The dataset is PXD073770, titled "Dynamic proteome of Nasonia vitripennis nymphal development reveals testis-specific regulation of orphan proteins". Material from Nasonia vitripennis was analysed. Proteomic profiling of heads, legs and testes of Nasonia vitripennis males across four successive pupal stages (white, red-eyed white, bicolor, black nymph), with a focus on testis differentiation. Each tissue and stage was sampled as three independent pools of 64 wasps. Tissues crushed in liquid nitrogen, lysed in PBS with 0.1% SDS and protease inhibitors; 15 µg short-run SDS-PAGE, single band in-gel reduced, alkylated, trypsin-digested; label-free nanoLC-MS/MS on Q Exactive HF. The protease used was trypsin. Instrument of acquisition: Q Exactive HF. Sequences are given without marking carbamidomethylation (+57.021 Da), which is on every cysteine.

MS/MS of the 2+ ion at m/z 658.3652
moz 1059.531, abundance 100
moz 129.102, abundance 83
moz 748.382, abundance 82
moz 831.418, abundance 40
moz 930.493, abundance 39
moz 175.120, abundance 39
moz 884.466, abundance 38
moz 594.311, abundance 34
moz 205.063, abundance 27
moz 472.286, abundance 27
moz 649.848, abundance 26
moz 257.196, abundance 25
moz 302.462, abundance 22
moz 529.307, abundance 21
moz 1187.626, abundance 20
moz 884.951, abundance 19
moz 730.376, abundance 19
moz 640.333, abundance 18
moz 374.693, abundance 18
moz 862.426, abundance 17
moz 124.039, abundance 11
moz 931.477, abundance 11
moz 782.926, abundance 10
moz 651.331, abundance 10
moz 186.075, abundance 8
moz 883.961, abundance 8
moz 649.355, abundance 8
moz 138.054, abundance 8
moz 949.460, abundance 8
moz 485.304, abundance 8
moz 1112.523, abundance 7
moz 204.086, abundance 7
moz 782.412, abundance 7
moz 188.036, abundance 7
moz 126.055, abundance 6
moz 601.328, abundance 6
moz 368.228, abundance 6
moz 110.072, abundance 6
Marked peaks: 175.120 -> y1 +R; 472.286 -> y4 +PVT; 601.328 -> y5 +E; 730.376 -> y6 +E; 831.418 -> y7 +T; 930.493 -> y8 +V; 1059.531 -> y9 +E; 1187.626 -> y10 +K; 594.311 -> y10(2+); 257.196 -> b2 +KK; 485.304 -> b4 +EV; 368.228 -> b3-18; 649.355 -> p-18(2+); 649.848 -> p-17(2+)
Candidate sequences:
* KKEVTEEPVTR	99%
Modified residues: none; Formula: C56H98N16O20; Cleavages seen: 8 of 10; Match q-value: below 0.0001; Protein: Uncharacterized protein (100117084, A0A7M7QRM4); Residues: 34-44; Organism: Nasonia vitripennis; Measured neutral mass: 1314.716 Da; Order taken from the database: P8-T10
Likely co-fragmented peptide: GM(ox)YSNPPNHGAR (2+), giving 205.063 -> b2; 651.331 -> y6; 748.382 -> y7; 862.426 -> y8; 949.460 -> y9; 1112.523 -> y10